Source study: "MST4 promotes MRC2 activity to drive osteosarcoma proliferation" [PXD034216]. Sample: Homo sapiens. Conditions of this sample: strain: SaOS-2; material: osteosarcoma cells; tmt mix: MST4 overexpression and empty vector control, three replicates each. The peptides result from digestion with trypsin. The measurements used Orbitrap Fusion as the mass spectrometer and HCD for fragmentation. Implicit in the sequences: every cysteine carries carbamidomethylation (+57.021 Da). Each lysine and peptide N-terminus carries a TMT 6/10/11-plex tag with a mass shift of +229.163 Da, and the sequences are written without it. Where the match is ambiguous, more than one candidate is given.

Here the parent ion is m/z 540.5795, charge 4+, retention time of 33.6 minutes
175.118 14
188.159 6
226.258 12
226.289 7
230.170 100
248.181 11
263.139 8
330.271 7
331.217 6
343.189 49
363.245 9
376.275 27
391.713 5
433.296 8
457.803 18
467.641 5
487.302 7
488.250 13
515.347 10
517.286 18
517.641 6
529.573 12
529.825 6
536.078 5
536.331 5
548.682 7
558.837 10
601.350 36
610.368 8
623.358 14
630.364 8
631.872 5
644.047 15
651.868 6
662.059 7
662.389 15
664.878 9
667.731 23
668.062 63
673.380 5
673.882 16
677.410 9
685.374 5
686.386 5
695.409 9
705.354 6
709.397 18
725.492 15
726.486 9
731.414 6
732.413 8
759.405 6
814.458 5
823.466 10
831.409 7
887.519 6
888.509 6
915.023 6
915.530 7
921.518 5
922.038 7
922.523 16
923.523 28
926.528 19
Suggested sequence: TGELEKETAPLRK, near certain
Monoisotopic mass: 2158.2930 Da | Share of listed intensity explained: 39% | Bonds covered: 10 of 12 | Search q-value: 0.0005
Fragment annotation:
230.170	intact tag
248.181	y4+++
331.217	b1
363.245	y4-NH3++
376.275	y1
457.803	y6++
467.641	y8+++
515.347	y2-NH3
517.286	b3
536.078	precursor-H2O++++
536.331	precursor-NH3++++
558.837	b6++
610.368	y12+++
623.358	b7++
630.364	b4
664.878	b8-H2O++
673.882	b8++
709.397	b9++
725.492	y4-NH3
731.414	a5
759.405	b5
814.458	b11++